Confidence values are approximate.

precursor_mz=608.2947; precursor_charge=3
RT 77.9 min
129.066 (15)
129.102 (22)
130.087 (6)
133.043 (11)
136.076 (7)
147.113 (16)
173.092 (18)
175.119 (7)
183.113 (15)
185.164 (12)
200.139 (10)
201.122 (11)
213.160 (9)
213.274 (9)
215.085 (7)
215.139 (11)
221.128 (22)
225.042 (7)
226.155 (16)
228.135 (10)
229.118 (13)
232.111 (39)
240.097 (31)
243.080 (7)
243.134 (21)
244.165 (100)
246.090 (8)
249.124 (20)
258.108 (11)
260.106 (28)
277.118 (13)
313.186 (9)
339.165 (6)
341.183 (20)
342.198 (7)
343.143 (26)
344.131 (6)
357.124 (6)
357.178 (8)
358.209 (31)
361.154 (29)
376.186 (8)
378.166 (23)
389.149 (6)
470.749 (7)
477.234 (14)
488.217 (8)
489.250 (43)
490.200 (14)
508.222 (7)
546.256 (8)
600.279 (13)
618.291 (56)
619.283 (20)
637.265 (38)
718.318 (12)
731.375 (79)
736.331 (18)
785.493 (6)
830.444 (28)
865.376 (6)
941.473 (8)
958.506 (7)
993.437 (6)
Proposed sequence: C[+57.0215]VTFEVEQVIEMNPK (confident, 99%)
Modified residues: carbamidomethylation on C1
Formula: C79H127N19O26S2
Calculated monoisotopic mass: 1821.8641 Da
Precursor mass error: -1.0 ppm
Cleavages seen: 13 of 14
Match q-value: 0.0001
Observed mass: 1821.862 Da
Peak assignments: y1-H2O (129.102), y1-NH3 (130.087), a1 (133.043), y1 (147.113), int VT-H2O (183.113), int VI-CO (185.164), int QV-CO (200.139), int VT (201.122), int VI (213.160), int IE-CO (215.139), int TF-CO (221.128), y2-H2O (226.155), int QV (228.135), int EV (229.118), a2 (232.111), int EQ-H2O (240.097), int IE (243.134), y2 (244.165), int MN (246.090), int TF (249.124), int EQ (258.108), b2 (260.106), int FE (277.118), int VEQ-H2O (339.165), y3-NH3 (341.183), b3-H2O (343.143), int VEQ (357.178), y3 (358.209), b3 (361.154), int FEV (376.186), int TFE (378.166), y8-H2O²⁺ (470.749), int VTFE (477.234), int IEMN (488.217), y4 (489.250), b4 (508.222), y5-H2O (600.279), y5 (618.291), b5 (637.265), b6-H2O (718.318), y6 (731.375), b6 (736.331), y7 (830.444), b7 (865.376), y8-NH3 (941.473), y8 (958.506), b8 (993.437)

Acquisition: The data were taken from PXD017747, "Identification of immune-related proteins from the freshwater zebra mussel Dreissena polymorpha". The sample comes from Dreissena polymorpha. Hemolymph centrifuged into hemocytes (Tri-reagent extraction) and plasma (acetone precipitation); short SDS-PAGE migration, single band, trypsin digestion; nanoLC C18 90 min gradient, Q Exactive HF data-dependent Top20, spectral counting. Peptides were produced with trypsin as the protease. The instrument in this experiment was Q Exactive HF.